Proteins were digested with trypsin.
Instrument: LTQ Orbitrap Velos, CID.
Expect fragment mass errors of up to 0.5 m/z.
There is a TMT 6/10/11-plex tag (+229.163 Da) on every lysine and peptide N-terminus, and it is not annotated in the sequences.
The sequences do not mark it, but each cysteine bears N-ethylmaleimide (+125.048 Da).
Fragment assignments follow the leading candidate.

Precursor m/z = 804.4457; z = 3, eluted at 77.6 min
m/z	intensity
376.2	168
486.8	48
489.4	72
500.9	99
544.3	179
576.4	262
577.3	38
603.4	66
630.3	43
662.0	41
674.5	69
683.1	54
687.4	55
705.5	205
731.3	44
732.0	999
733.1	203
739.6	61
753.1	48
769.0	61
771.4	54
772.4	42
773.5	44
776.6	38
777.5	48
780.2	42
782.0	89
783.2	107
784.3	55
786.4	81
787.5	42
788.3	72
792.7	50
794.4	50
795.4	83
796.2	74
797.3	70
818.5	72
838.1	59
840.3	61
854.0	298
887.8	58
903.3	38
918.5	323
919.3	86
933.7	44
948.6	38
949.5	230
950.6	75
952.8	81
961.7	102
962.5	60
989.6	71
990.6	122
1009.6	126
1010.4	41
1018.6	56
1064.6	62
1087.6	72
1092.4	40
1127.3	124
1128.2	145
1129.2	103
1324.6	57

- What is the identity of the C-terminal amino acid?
  K, that is, lysine.

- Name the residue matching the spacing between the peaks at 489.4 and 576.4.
  Taking the difference yields 87.0, in agreement with serine (S), residue mass 87.0.

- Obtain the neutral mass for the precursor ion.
  2410.315 Da, found by subtracting 1.00728 from the m/z and multiplying the difference by 3.

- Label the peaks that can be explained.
  732.0 [b8^2]; 918.5 [b11^2]; 854.0 [b10^2]; 576.4 [y3]; 949.5 [y6]; 705.5 [y4]; 544.3 [b5^2]; 376.2 [y1]; 1009.6 [b13-H2O^2]; 500.9 [b4^2]; 950.6 [y6 M+1]; 489.4 [y2]; 1087.6 [b5]; 818.5 [y5]; 674.5 [b7^2]; 1064.6 [y7]; 1324.6 [y9]; 1018.6 [b13^2]; 687.4 [y4-H2O]; 577.3 [y3 M+1]

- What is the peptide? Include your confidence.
  YKSYSPYDMLESIK, probability 0.99

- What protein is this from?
  Annexin A2 (Anxa2, P07356), residues 232 to 245.

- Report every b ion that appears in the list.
  b4, b5, b7, b8, b10, b11 and b13.